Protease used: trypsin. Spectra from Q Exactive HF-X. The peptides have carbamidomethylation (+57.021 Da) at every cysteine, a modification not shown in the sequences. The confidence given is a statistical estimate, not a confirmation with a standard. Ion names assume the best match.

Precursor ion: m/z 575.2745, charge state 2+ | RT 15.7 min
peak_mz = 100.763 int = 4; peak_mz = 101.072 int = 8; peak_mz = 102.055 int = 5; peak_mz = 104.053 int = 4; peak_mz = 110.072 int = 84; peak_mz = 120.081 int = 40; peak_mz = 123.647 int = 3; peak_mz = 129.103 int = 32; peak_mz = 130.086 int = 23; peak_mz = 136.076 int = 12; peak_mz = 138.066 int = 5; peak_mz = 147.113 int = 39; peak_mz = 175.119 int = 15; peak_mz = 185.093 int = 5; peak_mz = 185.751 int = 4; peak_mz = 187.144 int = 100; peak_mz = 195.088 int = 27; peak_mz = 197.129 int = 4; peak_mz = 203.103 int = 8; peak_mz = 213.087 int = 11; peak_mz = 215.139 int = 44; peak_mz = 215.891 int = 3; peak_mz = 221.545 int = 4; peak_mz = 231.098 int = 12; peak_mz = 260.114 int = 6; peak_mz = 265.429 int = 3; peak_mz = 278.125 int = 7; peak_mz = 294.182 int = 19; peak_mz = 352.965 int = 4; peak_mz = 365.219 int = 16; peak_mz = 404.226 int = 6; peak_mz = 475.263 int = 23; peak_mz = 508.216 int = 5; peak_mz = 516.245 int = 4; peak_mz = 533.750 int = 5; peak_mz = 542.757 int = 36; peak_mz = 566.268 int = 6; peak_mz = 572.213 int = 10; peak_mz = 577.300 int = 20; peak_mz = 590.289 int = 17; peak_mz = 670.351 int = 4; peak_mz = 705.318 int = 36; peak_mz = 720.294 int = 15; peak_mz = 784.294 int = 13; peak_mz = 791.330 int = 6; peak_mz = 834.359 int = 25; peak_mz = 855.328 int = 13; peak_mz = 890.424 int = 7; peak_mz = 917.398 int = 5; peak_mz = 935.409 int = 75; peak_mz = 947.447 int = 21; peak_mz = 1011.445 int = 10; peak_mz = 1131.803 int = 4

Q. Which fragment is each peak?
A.
187.144 a2
935.409 y9
215.139 b2
705.318 y7
834.359 y8
475.263 y5
590.289 y6
175.119 y1
566.268 precursor-H2O(2+)
404.226 y4
917.398 y9-H2O
102.055 imm. E
197.129 b2-H2O

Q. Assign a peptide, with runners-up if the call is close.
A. TLTEDDASAAR
P(correct): 99%
Looks chimeric with: HGM(ox)TEPDAFK (2+, m/z 574.75): y1 147.113, b2 195.088, y2 294.182, y3 365.219, b5 572.213, y5 577.300, b7 784.294, b8 855.328, y9 1011.445